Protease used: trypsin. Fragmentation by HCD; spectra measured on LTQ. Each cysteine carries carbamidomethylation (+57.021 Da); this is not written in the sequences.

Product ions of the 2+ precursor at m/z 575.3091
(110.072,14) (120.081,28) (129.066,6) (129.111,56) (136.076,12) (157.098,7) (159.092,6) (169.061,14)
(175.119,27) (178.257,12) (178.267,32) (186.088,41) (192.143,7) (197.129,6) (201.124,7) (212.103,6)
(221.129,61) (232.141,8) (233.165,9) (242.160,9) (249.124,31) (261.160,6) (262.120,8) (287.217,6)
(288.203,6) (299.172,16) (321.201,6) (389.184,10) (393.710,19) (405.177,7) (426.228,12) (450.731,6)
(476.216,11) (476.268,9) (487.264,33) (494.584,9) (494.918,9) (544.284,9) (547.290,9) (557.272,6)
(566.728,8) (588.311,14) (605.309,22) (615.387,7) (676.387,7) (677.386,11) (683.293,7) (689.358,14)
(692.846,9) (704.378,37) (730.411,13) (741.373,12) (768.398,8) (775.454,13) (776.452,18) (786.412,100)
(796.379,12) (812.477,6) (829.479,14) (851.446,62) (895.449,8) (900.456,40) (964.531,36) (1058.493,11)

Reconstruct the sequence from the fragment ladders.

The precursor's neutral mass is 1148.604 Da, given m/z 575.3091 and charge 2+.

Beginning at water plus a proton (19.018), read the y ions from the C-terminus:
y1 175.119: +156.101 = R
y2 232.141: +57.022 = G
y4 476.268: +244.127 = a mass that would fit F + P, or L/I + M
y5 605.309: +129.041 = E
y6 704.378: +99.069 = V
y7 851.446: +147.068 = F
y8 964.531: +113.085 = L/I
Taking the last y ion from MH+ leaves 185.08 = a mass that would fit A + N, or G + Q

Reading from the N-terminal end, the b series starts at a proton (1.007):
b2 186.088: +185.081 = a mass that would fit A + N, or G + Q
b3 299.172: +113.084 = L/I

These steps get as far as <gap 185.081>LFVE<gap 244.127>GR, leaving the gaps open. L stands for leucine or isoleucine, which have the same mass.

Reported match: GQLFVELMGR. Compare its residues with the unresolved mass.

185.081 Da is GQ, whose residues add up to 185.080.
244.127 Da is LM, whose residues add up to 244.125.
Peptide mass: 1148.601 Da (calculated).

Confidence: very high
Peak identities: 175.119 y1, 232.141 y2, 476.268 y4, 605.309 y5, 704.378 y6, 851.446 y7, 426.228 y7++, 964.531 y8, 186.088 b2, 299.172 b3, 169.061 b2-NH3, 120.081 Imm-F